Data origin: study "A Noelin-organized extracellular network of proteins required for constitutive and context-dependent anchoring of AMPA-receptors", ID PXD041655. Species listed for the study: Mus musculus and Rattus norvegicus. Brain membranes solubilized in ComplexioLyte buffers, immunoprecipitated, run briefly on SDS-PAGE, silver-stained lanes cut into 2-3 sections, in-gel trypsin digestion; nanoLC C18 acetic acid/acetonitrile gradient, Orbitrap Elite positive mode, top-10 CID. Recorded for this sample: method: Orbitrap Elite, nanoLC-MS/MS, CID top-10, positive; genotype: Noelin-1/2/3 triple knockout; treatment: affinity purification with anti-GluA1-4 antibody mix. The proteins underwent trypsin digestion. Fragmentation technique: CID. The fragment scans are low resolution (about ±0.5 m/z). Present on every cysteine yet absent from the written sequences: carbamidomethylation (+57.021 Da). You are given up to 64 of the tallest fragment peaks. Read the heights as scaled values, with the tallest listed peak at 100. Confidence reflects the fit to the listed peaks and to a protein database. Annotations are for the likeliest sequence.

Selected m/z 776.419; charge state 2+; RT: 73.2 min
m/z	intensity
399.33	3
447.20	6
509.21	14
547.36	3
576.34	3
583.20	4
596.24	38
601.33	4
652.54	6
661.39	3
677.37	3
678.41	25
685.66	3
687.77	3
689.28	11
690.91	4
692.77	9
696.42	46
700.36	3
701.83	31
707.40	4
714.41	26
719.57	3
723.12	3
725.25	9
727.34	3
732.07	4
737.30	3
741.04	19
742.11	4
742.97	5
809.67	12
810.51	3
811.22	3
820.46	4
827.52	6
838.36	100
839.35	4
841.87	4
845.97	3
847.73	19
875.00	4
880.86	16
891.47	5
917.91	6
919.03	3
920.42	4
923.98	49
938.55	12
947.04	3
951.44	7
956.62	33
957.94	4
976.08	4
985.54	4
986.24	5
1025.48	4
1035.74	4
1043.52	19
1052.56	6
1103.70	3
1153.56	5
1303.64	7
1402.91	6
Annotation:
ion	m/z
b4	399.33
y4	509.21
y5	596.24
b6	601.33
b7-H2O	696.42
b7	714.41
y6	725.25
y7-H2O	820.46
b8	827.52
y7	838.36
y7 M+1	839.35
b9-H2O	938.55
y8	951.44
b9	956.62
b10-H2O	1025.48
b10	1043.52
y9	1052.56
y10	1153.56
b12	1303.64
Top hit: TVVVTTILESPYVM
Est. probability: 0.99
Modified residues: none
Theoretical neutral mass: 1550.8266 Da
Share of listed intensity explained: 52%
Bond coverage: 8 of 13
Order not shown by the fragments: T1-V4, P11-Y12, V13-M14